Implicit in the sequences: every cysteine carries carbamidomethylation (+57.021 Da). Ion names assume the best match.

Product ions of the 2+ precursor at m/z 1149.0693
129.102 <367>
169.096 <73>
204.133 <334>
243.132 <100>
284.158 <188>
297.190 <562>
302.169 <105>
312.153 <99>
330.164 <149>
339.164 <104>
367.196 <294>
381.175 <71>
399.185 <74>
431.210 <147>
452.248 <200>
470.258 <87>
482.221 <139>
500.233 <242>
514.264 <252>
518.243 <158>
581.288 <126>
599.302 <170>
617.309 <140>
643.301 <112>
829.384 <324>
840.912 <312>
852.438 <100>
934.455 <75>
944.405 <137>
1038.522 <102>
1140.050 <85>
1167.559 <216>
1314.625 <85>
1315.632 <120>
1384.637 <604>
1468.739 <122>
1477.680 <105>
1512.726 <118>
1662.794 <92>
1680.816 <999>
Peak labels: 1680.816 is y14 | 1384.637 is y11 | 297.190 is internal-PAK | 129.102 is y1-H2O | 204.133 is y2 | 829.384 is y6 | 840.912 is y14(2+) | 367.196 is y3 | 514.264 is y4 | 500.233 is b5-H2O | 284.158 is b3-H2O | 599.302 is b6-H2O | 518.243 is b5 | 330.164 is internal-SLE | 431.210 is b4 | 617.309 is b6 | 944.405 is y7 | 1468.739 is b14 | 1512.726 is y12 | 643.301 is y5 | 302.169 is b3 | 243.132 is internal-LE | 312.153 is internal-SLE-H2O | 1662.794 is y14-H2O | 1140.050 is parent-H2O(2+) | 169.096 is internal-PA
Hits:
- TSLESVPAKPETIDWEFYGK	99%
PTMs: none | Precursor mass error: -1.0 ppm | Explained intensity: 80% | Bond coverage: 12 of 19 | Source protein: ATP synthase subunit d, mitochondrial (LOC116302693, A0A6P8ILQ7) | Observed mass: 2296.124 Da

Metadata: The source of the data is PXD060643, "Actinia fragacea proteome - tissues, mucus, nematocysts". Organism(s): Actinia fragacea. Conditions of this sample: extract: SDT buffer protein extract, trypsin digest. Digestion enzyme: trypsin. Which instrument? Q Exactive HF.